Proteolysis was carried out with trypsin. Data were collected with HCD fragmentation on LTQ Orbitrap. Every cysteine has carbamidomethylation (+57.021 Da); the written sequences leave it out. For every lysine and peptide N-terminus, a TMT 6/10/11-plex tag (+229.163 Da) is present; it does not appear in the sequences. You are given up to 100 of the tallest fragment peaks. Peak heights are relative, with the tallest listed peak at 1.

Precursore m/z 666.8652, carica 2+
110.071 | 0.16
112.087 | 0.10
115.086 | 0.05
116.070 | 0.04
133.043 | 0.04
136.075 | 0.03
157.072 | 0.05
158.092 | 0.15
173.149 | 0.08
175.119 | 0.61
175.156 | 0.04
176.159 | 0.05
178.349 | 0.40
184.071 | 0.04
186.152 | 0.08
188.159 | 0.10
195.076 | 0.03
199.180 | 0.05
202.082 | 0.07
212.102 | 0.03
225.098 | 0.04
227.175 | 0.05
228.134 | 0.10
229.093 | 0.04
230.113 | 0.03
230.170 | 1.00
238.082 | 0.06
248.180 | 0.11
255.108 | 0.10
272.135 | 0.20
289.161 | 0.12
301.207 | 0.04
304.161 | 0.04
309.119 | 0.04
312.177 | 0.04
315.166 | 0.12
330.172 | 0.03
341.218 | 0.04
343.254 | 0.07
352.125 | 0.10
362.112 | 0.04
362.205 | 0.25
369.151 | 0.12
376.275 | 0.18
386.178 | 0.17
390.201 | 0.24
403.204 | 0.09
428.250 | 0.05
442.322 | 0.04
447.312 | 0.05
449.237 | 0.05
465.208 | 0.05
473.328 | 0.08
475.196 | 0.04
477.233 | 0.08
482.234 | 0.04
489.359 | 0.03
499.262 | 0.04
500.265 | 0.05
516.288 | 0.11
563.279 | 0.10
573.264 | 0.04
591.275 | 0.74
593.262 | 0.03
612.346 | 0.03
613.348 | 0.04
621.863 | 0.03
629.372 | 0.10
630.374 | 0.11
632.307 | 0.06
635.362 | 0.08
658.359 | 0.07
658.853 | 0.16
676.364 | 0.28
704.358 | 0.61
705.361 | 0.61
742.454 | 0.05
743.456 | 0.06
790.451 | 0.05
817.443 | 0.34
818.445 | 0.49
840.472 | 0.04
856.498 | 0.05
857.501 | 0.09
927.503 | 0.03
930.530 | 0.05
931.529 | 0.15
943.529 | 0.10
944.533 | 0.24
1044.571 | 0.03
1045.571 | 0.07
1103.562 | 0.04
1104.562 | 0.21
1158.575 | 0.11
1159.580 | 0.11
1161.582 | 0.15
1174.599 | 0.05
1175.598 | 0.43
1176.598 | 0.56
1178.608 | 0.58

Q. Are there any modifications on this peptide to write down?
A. No, none to report.

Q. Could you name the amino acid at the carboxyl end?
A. Residue: arginine (R).

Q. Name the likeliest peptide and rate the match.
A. CSNILLNNR (confidence 99%)

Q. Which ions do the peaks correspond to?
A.
112.087 immonium R-NH3
133.043 immonium C(cam)
158.092 y1-NH3
175.119 y1
230.170 cleaved tag
272.135 y2-NH3
289.161 y2
315.166 internal-SNI
341.218 internal-NIL
362.205 a1
386.178 y3-NH3
390.201 b1
403.204 y3
428.250 internal-SNIL
449.237 a2
477.233 b2
499.262 y4-NH3
516.288 y4
563.279 a3
573.264 b3-H2O
591.275 b3
612.346 y5-NH3
629.372 y5
676.364 a4
704.358 b4
742.454 y6
817.443 b5
856.498 y7
930.530 b6
943.529 y8
1044.571 b7

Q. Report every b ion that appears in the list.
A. b1, b2, b3, b4, b5, b6 and b7.